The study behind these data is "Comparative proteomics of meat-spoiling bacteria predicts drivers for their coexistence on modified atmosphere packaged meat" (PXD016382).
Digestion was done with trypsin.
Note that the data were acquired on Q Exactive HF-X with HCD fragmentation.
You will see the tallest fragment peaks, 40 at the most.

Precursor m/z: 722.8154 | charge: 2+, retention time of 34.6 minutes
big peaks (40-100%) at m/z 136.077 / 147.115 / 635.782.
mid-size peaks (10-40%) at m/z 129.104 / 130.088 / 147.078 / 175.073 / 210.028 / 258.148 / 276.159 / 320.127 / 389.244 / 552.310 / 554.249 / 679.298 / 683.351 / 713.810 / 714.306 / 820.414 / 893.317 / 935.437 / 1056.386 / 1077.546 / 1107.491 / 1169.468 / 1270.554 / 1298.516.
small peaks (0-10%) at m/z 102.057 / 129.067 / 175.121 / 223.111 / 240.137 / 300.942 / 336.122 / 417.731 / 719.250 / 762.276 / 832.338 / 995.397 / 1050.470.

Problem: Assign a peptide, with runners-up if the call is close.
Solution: {"SSYGDDHMYIEK": "firm"}

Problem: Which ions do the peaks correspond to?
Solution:
| m/z | ion |
|---|---|
| 136.08 | immonium Y |
| 635.78 | y10²⁺ |
| 147.12 | y1 |
| 1107.49 | y9 |
| 258.15 | y2-H2O |
| 129.10 | y1-H2O |
| 276.16 | y2 |
| 554.25 | y9²⁺ |
| 130.09 | y1-NH3 |
| 1056.39 | b9 |
| 175.07 | b2 |
| 147.08 | a2 |
| 679.30 | y11²⁺ |
| 552.31 | y4 |
| 1169.47 | b10 |
| 820.41 | y6 |
| 320.13 | b3-H2O |
| 1270.55 | y10 |
| 389.24 | y3 |
| 683.35 | y5 |
| 893.32 | b8 |
| 1298.52 | b11 |
| 935.44 | y7 |
| 714.31 | precursor-NH3²⁺ |
| 713.81 | precursor-H2O²⁺ |
| 102.06 | immonium E |
| 1050.47 | y8 |
| 762.28 | b7 |
| 336.12 | internal-YGD |

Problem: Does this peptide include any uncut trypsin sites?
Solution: Zero.

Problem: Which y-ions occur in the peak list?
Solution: y1, y2, y3, y4, y5, y6, y7, y8, y9, y10 and y11.